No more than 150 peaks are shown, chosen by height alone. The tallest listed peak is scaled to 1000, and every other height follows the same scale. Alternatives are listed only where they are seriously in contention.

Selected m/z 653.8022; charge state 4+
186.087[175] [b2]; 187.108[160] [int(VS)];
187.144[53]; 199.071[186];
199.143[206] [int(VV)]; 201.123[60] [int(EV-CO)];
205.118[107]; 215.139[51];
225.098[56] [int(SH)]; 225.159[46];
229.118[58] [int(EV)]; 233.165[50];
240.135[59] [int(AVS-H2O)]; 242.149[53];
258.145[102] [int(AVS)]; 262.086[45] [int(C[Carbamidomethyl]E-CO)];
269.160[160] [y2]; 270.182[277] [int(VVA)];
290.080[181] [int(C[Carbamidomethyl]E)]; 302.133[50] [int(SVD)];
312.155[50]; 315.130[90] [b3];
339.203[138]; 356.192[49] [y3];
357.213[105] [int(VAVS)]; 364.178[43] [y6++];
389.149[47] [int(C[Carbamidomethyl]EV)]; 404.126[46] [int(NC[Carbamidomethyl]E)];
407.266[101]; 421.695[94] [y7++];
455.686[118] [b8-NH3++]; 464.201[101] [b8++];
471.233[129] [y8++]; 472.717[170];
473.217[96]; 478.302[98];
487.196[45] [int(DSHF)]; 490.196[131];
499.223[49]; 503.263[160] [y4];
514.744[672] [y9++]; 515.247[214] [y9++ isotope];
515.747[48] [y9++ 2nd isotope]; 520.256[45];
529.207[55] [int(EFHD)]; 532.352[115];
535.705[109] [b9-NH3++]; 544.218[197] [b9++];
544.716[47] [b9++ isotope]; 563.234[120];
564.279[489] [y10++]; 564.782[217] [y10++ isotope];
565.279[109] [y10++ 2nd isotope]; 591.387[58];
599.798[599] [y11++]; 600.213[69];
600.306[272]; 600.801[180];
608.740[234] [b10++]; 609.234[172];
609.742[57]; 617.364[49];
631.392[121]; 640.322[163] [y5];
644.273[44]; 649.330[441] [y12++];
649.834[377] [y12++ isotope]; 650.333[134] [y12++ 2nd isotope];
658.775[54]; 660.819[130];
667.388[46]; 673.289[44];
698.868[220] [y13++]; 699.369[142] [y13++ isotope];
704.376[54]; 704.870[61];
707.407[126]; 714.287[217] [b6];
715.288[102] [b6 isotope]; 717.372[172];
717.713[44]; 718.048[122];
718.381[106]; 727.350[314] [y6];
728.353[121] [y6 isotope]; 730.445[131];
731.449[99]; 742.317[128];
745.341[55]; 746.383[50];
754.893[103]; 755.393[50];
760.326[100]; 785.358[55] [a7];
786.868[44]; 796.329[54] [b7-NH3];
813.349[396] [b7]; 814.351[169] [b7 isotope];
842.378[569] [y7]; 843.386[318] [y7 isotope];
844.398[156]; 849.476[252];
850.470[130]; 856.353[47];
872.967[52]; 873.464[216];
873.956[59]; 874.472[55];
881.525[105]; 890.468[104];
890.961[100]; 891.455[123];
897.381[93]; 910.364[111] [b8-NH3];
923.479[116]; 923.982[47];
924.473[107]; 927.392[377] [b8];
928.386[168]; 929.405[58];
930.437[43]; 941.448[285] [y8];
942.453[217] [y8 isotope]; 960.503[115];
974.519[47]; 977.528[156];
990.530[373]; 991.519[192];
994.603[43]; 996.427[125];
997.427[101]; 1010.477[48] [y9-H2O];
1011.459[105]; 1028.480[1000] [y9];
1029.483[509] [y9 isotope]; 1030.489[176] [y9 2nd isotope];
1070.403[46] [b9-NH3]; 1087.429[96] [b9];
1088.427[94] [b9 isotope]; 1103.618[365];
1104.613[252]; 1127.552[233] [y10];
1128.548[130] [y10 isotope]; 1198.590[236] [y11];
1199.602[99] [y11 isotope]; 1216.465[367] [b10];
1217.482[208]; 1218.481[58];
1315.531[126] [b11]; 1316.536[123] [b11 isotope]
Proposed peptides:
1) ANEFHDVNC[Carbamidomethyl]EVVAVSVDSHFSHL: secure, 99%
Precursor error: +1.4 ppm
Share of listed intensity explained: 61%
Bond coverage: 18 of 22
Source protein: Thioredoxin-dependent peroxide reductase, mitochondrial (PRDX3, P30048)
Organism: Homo sapiens

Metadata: The sample material stems from Homo sapiens. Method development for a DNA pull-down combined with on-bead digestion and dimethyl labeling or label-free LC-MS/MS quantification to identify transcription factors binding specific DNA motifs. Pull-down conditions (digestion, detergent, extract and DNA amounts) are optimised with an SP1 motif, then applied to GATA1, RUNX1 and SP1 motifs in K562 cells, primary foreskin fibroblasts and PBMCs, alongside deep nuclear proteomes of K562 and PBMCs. Experimental condition: material: peripheral blood mononuclear cell nuclear extract; treatment: none (nuclear proteome); extract: nuclear extract, FASP digest; method: label-free, SAX fractionation; fraction: SAX pH 4. The fragmentation method was HCD.